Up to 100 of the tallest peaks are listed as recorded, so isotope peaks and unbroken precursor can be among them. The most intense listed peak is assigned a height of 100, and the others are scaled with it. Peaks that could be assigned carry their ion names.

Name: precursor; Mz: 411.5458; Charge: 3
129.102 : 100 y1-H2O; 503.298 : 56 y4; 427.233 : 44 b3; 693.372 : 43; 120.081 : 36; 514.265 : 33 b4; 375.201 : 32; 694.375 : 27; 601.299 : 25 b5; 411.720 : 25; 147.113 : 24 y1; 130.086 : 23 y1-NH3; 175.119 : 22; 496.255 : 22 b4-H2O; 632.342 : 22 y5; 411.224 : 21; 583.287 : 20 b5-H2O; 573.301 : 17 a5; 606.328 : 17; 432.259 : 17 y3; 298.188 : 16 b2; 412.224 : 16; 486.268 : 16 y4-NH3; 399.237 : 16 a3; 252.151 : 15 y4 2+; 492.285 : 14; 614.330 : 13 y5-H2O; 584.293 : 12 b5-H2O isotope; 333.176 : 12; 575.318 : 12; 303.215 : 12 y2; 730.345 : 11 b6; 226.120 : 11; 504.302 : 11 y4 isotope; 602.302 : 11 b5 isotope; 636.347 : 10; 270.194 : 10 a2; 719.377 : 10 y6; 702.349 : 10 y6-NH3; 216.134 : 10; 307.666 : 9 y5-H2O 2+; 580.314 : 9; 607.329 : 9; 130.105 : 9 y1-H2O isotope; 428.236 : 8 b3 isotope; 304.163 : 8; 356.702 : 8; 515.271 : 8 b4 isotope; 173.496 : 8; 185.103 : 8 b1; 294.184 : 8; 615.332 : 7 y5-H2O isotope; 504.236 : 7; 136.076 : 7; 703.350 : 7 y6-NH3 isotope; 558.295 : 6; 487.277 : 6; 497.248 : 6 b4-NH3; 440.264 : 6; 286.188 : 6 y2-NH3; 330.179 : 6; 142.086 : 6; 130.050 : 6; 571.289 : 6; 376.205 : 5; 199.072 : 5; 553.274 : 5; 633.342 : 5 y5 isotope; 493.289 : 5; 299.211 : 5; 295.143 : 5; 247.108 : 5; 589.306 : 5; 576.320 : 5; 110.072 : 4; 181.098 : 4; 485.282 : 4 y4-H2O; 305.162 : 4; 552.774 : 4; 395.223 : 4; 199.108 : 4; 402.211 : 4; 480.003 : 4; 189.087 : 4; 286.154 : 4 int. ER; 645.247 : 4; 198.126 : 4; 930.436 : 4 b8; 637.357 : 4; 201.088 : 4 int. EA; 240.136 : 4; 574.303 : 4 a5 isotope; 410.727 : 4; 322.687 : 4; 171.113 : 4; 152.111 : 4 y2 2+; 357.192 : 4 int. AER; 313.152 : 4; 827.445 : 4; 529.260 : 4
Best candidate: (+27.99)-RLESSEAERK [85%] / other [15%]
Modified residues: formylation on the N-terminus; Molecular formula: C49H85N17O20; Monoisotopic mass: 1231.6157 Da; Precursor error: -0.1 ppm; Matched intensity: 55%; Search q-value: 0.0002; From protein: Ankycorbin (RAI14, Q9P0K7); Position in protein: 444-453; Taxon: Homo sapiens; Precursor neutral mass: 1231.616 Da; Order not fixed by the main ion series: none

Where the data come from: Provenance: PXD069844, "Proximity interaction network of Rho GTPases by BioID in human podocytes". The analysed material came from Homo sapiens. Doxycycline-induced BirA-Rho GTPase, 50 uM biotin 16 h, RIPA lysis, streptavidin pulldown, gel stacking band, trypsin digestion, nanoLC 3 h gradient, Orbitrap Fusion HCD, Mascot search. Sample conditions: material: immortalized podocytes, streptavidin pulldown; treatment: BioID bait Cdc42; genotype: wild type. Proteolysis: trypsin. Data were collected on Orbitrap Fusion.